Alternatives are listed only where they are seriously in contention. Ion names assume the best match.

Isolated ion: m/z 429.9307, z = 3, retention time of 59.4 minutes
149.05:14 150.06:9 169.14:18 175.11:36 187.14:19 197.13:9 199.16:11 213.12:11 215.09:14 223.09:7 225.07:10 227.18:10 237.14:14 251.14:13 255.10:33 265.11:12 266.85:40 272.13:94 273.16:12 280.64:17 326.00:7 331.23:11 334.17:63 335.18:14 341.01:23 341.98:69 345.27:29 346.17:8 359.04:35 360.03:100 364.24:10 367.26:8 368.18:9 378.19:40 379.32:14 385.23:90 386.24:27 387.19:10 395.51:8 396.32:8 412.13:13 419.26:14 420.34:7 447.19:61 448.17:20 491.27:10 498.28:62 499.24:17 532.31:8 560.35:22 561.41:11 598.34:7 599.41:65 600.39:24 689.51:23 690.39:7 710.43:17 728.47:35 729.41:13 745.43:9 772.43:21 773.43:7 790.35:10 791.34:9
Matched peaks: 175.11 y1, 272.13 y2, 385.23 y3, 498.28 y4, 599.41 y5, 728.47 y6, 197.13 b2, 334.17 b3, 447.19 b4, 560.35 b5, 280.64 b5++, 345.27 b6++, 790.35 b7, 255.10 y2-NH3, 367.26 y3-H2O, 368.18 y3-NH3, 772.43 b7-H2O, 169.14 a2, 419.26 a4, 386.24 y3 iso1, 448.17 b4 iso1, 499.24 y4 iso1, 561.41 b5 iso1, 600.39 y5 iso1, 729.41 y6 iso1, 773.43 b7-H2O iso1
Hits: {"PVHLLETLLPR": "99%"}
PTMs: none
Mass error: -0.6 ppm
Cleavages seen: 9 of 10
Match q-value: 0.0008
Observed mass: 1286.770 Da

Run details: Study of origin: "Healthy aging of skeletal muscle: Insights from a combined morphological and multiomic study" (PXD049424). The specimen is from Homo sapiens. Sample conditions: material: skeletal muscle biopsy; clinical group: healthy (no neuromuscular disorder); extract: whole tissue protein lysate, tryptic digest. Peptides were generated by digestion with trypsin. Fragmentation: HCD; instrument: Orbitrap Fusion Lumos. Fragment m/z values are accurate only to about 0.5.